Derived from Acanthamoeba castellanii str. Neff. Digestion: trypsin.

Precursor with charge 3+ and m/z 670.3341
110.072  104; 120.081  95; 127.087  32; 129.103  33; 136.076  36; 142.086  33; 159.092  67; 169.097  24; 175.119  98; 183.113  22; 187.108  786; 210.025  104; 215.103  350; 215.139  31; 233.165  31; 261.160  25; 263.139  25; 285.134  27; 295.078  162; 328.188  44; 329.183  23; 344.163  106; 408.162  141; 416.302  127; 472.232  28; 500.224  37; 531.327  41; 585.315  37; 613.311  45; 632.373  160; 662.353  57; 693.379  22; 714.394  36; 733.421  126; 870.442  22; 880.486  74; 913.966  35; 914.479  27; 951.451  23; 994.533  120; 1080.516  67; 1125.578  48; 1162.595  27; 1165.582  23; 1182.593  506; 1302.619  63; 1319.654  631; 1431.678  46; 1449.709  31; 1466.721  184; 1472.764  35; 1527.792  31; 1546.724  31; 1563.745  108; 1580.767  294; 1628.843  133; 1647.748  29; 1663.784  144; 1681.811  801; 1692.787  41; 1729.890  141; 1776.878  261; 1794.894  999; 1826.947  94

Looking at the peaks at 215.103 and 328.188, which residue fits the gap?
A gap of 113.085 fits leucine or isoleucine (L/I), residue mass 113.084.

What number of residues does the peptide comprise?
Residue count: 17.

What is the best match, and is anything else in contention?
DVLTNFHGMNFTTDKLR (0.99)

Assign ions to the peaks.
110.072 immonium H | 120.081 immonium F | 175.119 y1 | 187.108 a2 | 215.103 b2 | 215.139 int(LT) | 285.134 int(FH) | 328.188 b3 | 329.183 int(LTN) | 416.302 y3 | 500.224 int(TNFH) | 531.327 y4 | 632.373 y5 | 733.421 y6 | 880.486 y7 | 994.533 y8 | 1125.578 y9 | 1182.593 y10 | 1302.619 y11-NH3 | 1319.654 y11 | 1449.709 y12-NH3 | 1466.721 y12 | 1563.745 y13-NH3 | 1580.767 y13 | 1681.811 y14 | 1776.878 y15-H2O | 1794.894 y15

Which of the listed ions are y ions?
y1, y3, y4, y5, y6, y7, y8, y9, y10, y11, y12, y13, y14 and y15.

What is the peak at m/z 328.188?
m/z 328.188, ion b3, the first 3 residues (DVL), charge 1+.

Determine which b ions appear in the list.
b2 and b3.